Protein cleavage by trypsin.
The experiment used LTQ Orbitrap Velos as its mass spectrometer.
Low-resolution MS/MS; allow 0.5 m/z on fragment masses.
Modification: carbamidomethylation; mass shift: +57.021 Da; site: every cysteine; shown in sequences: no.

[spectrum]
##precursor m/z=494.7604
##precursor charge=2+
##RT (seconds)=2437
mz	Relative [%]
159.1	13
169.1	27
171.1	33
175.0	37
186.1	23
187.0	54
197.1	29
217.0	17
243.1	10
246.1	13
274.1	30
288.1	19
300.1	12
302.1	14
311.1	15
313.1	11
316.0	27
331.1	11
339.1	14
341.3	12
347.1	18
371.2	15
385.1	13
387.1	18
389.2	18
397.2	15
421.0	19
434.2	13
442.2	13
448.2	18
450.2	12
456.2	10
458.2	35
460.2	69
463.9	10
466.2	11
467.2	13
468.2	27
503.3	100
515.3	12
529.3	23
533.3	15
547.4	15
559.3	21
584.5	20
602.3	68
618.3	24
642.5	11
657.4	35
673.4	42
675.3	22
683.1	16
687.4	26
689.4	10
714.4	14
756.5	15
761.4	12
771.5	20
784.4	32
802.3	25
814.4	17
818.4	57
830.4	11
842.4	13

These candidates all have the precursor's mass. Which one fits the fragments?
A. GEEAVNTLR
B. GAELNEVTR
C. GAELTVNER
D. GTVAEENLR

GEEAVNTLR, option A. Matching b and y ions: 13 for A, 5 for B, 5 for C and 8 for D.

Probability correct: 99%
Identified fragments: 159.1 -> a2+ | 169.1 -> b2-H2O+ | 175.0 -> y1+ | 187.0 -> b2+ | 288.1 -> a3+ or y2+ | 316.0 -> b3+ | 371.2 -> y3-H2O+ | 387.1 -> b4+ | 389.2 -> y3+ | 466.2 -> y8++ | 468.2 -> b5-H2O+ | 503.3 -> y4+ | 602.3 -> y5+ | 673.4 -> y6+ | 802.3 -> y7+ | 814.4 -> b8+